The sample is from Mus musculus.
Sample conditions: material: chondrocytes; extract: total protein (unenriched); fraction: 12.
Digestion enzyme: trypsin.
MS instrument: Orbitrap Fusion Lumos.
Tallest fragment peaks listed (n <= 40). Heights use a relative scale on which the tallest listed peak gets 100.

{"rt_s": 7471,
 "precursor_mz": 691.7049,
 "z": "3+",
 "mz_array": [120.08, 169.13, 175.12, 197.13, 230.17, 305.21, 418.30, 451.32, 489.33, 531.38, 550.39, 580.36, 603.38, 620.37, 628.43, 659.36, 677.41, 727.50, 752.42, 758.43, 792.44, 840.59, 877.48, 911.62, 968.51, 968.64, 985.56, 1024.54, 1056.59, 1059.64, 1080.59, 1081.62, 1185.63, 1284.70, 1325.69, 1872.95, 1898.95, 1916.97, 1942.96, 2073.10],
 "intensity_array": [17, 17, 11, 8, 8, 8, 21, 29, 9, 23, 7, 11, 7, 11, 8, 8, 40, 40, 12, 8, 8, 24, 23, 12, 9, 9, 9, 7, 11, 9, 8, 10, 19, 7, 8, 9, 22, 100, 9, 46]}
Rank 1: (+304.21)-GLGTDEDTLIEILTTR, carrying a sodium ion in place of a proton (+21.982 Da) at an undetermined site
Probability correct: 35%
Measured neutral mass: 2072.093 Da
Peak annotations:
ion	m/z
precursor	2073.10
y1	175.12
y9	1059.64
tag ion	305.21
y11	1325.69
y5	603.38